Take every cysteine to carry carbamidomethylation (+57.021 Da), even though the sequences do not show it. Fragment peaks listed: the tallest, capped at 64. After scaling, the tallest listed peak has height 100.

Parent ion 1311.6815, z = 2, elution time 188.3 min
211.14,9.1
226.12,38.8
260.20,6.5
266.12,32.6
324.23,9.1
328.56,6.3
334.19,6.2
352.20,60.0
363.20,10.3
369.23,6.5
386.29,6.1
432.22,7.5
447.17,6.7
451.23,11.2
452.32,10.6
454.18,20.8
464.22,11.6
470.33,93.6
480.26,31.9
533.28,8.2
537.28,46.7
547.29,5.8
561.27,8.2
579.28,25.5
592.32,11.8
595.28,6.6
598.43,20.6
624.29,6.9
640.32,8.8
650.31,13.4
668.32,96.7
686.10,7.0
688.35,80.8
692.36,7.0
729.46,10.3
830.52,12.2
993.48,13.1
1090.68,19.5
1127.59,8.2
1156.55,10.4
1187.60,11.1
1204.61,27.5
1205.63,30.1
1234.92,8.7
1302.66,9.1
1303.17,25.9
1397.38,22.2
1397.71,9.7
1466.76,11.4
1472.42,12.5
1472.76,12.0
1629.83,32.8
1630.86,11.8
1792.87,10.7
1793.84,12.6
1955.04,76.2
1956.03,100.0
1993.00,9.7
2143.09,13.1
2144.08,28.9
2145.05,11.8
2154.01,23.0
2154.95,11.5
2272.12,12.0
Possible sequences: {"TLHQGMPEVYNFDFITMKPILK": "almost certain, 99%"}
Theoretical neutral mass: 2621.3386 Da
Precursor mass error: +3.8 ppm
Matched intensity: 61%
Source protein: Phospholipase B-like 1 (PLBD1, Q6P4A8)
Protein positions: 528-549
Protein's organism: Homo sapiens
Precursor neutral mass: 2621.348 Da
Fragment ions:
m/z 260.20: y2
m/z 470.33: y4
m/z 598.43: y5
m/z 729.46: y6
m/z 830.52: y7
m/z 1090.68: y9
m/z 1955.04: y16
m/z 2143.09: y18
m/z 1204.61: y20++
m/z 352.20: b3
m/z 480.26: b4
m/z 537.28: b5
m/z 668.32: b6
m/z 993.48: b9
m/z 1156.55: b10
m/z 452.32: y4-H2O
m/z 1127.59: y19-NH3++
m/z 334.19: b3-H2O
m/z 650.31: b6-H2O
m/z 640.32: a6
m/z 1302.66: precursor-H2O++
m/z 1303.17: precursor-NH3++
m/z 211.14: internal-PI
m/z 266.12: internal-HQ
m/z 324.23: internal-PIL
m/z 454.18: internal-HQGM
m/z 1956.03: y16 iso1
m/z 2144.08: y18 iso1

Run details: Organism(s): Homo sapiens. Sample conditions: strain: LoVo. Protein cleavage by trypsin. Note that fragmentation was by HCD.